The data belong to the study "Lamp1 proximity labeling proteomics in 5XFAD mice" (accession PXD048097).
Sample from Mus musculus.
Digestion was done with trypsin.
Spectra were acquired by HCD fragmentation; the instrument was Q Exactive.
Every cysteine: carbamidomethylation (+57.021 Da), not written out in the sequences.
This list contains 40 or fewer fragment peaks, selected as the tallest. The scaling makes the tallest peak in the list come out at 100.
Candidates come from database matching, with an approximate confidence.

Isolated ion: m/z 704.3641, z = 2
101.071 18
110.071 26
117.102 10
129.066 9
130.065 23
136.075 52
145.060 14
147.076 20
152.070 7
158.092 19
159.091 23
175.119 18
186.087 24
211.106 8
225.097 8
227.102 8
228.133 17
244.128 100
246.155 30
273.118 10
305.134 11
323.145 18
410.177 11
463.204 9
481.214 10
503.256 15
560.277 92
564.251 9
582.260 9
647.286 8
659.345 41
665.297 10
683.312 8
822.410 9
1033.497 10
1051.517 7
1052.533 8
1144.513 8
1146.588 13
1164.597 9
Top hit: VQQAELHTGSLPQ - probable
Elemental formula: C60H98N18O21
Matched intensity: 33%
Bonds covered: 5 of 12
Source protein: Acetyl-CoA carboxylase 1 (Acaca, Q5SWU9)
Position in protein: 825-837
Organism: Mus musculus
Neutral mass: 1406.714 Da
Cleavage: one end was not made by the enzyme
What each peak is: 101.07 imm Q, 110.07 imm H, 129.07 y1-H2O, 147.08 y1, 211.11 b2-NH3, 227.10 y2-NH3, 228.13 b2, 244.13 y2, 1033.50 b10-H2O, 1051.52 b10, 1052.53 y10, 1146.59 b11-H2O, 1164.60 b11